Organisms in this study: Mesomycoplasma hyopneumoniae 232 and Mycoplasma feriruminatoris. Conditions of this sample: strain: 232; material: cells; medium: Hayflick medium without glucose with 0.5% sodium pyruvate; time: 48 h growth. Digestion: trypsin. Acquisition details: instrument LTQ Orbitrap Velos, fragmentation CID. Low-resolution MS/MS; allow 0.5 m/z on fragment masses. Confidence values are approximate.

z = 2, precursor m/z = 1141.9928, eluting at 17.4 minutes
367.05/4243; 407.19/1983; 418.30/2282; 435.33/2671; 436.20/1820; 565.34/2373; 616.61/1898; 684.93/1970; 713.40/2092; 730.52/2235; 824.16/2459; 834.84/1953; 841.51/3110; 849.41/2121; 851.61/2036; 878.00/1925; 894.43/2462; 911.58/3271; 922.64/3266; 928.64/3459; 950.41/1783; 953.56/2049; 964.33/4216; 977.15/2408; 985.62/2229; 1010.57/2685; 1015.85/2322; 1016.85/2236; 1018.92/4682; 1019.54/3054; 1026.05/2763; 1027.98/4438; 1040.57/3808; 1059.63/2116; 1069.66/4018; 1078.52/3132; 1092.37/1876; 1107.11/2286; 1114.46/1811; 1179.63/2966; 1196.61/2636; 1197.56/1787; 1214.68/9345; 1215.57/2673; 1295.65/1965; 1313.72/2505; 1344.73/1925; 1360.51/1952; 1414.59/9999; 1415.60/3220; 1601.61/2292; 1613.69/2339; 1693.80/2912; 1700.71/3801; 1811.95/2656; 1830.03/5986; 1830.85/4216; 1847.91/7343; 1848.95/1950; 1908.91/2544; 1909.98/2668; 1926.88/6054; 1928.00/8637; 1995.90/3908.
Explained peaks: 953.56 -> y9 | 1040.57 -> y10 | 1214.68 -> y12 | 1414.59 -> y14 | 1613.69 -> y16 | 1700.71 -> y17 | 1830.03 -> y18 | 1926.88 -> y19 | 964.33 -> y19^2 | 1027.98 -> y20^2 | 1069.66 -> b10 | 1847.91 -> b18 | 418.30 -> y4-H2O | 849.41 -> y8-NH3 | 1196.61 -> y12-H2O | 1908.91 -> y19-H2O | 565.34 -> b5-H2O | 851.61 -> b8-H2O | 922.64 -> b9-H2O | 1313.72 -> b13-NH3 | 713.40 -> a7 | 841.51 -> a8 | 1197.56 -> y12-H2O isotope | 1215.57 -> y12 isotope | 1415.60 -> y14 isotope | 1830.85 -> y18 isotope | 1848.95 -> b18 isotope | 1909.98 -> y19-H2O isotope | 1928.00 -> y19 isotope
Ranked matches:
1. EVKPESAQAESSSSNSNDSN[Deamidated]SK [50%]
2. EVKPESAQAESSSSNSN[Deamidated]DSNSK [25%]
3. EVKPESAQAESSSSN[Deamidated]SNDSNSK [10%]
4. anything else [15%]